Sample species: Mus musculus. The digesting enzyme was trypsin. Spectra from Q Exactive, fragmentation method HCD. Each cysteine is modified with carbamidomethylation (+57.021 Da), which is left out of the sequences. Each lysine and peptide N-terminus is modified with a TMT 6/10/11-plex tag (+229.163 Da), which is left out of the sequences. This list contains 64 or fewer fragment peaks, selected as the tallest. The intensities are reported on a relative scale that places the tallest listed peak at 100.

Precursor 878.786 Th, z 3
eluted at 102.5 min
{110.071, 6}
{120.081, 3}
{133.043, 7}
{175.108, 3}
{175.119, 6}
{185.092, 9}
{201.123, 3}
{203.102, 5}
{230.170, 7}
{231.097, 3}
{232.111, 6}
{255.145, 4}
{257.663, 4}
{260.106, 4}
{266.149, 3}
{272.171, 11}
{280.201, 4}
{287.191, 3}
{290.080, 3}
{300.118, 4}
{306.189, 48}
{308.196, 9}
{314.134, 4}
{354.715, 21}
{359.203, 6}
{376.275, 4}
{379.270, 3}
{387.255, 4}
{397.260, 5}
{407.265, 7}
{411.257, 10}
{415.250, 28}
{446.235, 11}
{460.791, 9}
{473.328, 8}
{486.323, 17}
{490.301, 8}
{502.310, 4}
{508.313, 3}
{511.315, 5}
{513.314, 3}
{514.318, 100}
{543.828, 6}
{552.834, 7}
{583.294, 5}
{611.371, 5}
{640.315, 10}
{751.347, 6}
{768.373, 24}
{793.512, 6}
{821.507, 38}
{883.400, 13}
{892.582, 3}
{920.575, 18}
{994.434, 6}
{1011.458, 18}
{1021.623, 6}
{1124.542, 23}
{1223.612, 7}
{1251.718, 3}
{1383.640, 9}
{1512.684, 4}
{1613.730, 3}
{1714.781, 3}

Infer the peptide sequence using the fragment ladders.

The precursor's neutral mass is 2633.336 Da, given m/z 878.786 and charge 3+.

y-ion ladder, read starting at the C-terminus, from H2O plus a proton (19.018):
y1 175.119: +156.101 = R
y2 272.171: +97.052 = P
y3 359.203: +87.032 = S
y4 446.235: +87.032 = S
y5 583.294: +137.059 = H
y6 640.315: +57.021 = G
y7 768.373: +128.058 = Q
y8 883.400: +115.027 = D
y9 1011.458: +128.058 = Q
y10 1124.542: +113.084 = L/I
y11 1223.612: +99.070 = V
y12 1383.640: +160.028 = C(+57.02)
y13 1512.684: +129.044 = E
y14 1613.730: +101.046 = T
y15 1714.781: +101.051 = T
Subtract the last y ion from the whole peptide (MH+): 919.56 = residues left unassigned

b series, read from the N-terminus, beginning at a proton (1.007):
b1 287.191: +286.184 = G with the terminal +229.16
b2 415.250: +128.059 = Q
b3 514.318: +99.068 = V
b4 611.371: +97.053 = P
b6 821.507: +210.136 = a mass that would fit L/I + P
b7 920.575: +99.068 = V
b8 1021.623: +101.048 = T
b10 1251.718: +230.095 = a mass that would fit E + T, or M + V

Reading, N- to C-terminus: GQVP<210.136>VTTECVLQDQGHSSPR (unresolved stretches are given as masses). L = Leu or Ile.

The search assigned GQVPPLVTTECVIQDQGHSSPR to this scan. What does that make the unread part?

Gap 210.136 -> PL (210.137)
Calculated mass 2633.343 Da; observed 2633.336 Da.

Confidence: near certain, 99%
Labelled peaks: b3 = 514.318 | b6 = 821.507 | b2 = 415.250 | y7 = 768.373 | y10 = 1124.542 | y9 = 1011.458 | b7 = 920.575 | a3 = 486.323 | y8 = 883.400 | y2 = 272.171 | y4 = 446.235 | PLVT internal = 411.257 | y6 = 640.315 | SP internal = 185.092 | y12 = 1383.640 | PPL internal = 308.196 | VPPL internal = 407.265 | immonium C(cam) = 133.043 | y11 = 1223.612 | tag ion = 230.170 | a6 = 793.512 | immonium H = 110.071 | y3 = 359.203 | y7-NH3 = 751.347 | CV-CO internal = 232.111 | b8 = 1021.623 | y9-NH3 = 994.434 | y1 = 175.119 | TT internal = 203.102 | b4 = 611.371 | y5 = 583.294 | CV internal = 260.106 | a2 = 387.255 | y13 = 1512.684 | y2-NH3 = 255.145 | y15 = 1714.781 | y14 = 1613.730 | TE internal = 231.097 | EC internal = 290.080 | a7 = 892.582 | TT-CO internal = 175.108 | b10 = 1251.718 | PPLVT internal = 508.313 | b1 = 287.191 | VT internal = 201.123